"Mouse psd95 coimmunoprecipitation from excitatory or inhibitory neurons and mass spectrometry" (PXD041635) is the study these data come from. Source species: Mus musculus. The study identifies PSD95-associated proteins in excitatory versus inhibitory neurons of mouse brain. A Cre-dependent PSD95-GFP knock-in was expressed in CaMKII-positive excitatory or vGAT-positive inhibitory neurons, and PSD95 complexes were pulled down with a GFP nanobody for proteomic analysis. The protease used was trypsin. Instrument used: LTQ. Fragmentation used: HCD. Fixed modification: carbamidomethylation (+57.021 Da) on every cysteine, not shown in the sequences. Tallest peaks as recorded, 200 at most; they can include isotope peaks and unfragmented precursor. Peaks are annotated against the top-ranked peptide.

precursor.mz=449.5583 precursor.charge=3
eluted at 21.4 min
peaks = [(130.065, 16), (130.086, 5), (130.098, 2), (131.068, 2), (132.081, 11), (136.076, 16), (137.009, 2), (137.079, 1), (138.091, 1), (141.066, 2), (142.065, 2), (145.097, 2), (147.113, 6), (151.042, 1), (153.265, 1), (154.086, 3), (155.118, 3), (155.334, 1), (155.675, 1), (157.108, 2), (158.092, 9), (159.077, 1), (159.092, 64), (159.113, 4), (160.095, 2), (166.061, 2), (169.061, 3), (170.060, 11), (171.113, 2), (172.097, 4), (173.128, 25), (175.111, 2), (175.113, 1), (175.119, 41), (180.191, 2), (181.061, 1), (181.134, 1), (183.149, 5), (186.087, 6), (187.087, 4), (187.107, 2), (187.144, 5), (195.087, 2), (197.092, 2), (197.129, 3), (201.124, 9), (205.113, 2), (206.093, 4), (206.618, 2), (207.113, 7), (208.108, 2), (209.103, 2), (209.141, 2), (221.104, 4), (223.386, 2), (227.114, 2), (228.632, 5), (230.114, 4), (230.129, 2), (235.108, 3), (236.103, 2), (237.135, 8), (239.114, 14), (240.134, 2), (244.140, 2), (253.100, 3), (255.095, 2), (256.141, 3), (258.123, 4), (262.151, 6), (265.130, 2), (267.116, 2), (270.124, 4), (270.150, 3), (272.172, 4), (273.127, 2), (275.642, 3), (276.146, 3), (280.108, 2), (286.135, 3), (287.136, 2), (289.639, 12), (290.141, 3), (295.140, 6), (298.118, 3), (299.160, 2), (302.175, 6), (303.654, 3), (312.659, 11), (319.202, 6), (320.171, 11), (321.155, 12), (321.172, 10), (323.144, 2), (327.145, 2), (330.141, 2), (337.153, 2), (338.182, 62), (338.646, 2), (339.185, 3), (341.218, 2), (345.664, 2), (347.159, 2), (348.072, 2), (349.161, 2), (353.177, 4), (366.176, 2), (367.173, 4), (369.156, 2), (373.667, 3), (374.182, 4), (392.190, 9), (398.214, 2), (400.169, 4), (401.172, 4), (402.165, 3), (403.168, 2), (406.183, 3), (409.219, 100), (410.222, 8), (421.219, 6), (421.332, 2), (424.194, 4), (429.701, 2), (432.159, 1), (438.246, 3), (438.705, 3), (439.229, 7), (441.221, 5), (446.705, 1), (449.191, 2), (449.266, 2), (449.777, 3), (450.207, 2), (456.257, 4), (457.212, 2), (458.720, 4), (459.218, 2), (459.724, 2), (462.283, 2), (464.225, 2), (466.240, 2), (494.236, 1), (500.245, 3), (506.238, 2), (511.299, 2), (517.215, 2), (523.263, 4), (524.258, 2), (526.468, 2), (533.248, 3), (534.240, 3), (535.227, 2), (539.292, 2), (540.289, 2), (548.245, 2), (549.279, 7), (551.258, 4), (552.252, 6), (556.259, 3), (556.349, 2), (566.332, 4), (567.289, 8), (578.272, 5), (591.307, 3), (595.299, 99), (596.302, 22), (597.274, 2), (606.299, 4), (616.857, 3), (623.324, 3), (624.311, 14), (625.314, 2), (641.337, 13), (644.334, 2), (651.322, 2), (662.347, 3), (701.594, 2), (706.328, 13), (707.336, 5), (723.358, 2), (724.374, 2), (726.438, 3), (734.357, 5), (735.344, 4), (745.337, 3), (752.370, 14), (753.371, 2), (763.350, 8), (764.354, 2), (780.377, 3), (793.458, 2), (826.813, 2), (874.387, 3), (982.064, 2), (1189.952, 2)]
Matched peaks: 175.119 (y1); 409.219 (y3); 205.113 (y3^2+); 595.299 (y4); 723.358 (y5); 780.377 (y6); 201.124 (b2); 338.182 (b3); 439.229 (b4); 567.289 (b5); 624.311 (b6); 312.659 (b6^2+); 752.370 (b7); 157.108 (y1-H2O); 158.092 (y1-NH3); 321.155 (y2-NH3); 392.190 (y3-NH3); 578.272 (y4-NH3); 289.639 (y4-NH3^2+); 706.328 (y5-NH3); 763.350 (y6-NH3); 320.171 (b3-H2O); 421.219 (b4-H2O); 549.279 (b5-H2O); 606.299 (b6-H2O); 303.654 (b6-H2O^2+); 734.357 (b7-H2O); 735.344 (b7-NH3); 173.128 (a2); 539.292 (a5); 724.374 (a7); 186.087 (QG internal); 207.113 (AY-CO internal); 209.141 (VH-CO internal); 221.104 (HT-H2O internal); 230.114 (TQ internal); 230.129 (WA-CO internal); 235.108 (AY internal); 237.135 (VH internal); 239.114 (HT internal); 258.123 (WA internal); 287.136 (TQG internal); 349.161 (HTQ-H2O internal); 367.173 (HTQ internal); 424.194 (HTQG internal); 466.240 (VHTQ internal); 136.076 (Y immonium); 159.092 (W immonium); 137.079 (Y immonium M+1); 160.095 (W immonium M+1); 290.141 (y4-NH3^2+ M+1); 339.185 (b3 M+1); 410.222 (y3 M+1); 596.302 (y4 M+1); 625.314 (b6 M+1); 707.336 (y5-NH3 M+1); 753.371 (b7 M+1); 764.354 (y6-NH3 M+1)
First choice: TVHTQGQWAYR
ID confidence: 99%
Modifications: none; Chemical formula: C60H87N19O17; Calculated monoisotopic mass: 1345.6527 Da; Error: +0.3 ppm; Explained intensity: 64%; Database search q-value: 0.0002; Organism: Mus musculus; Stretches of unproven order: T1-V2, A9-Y10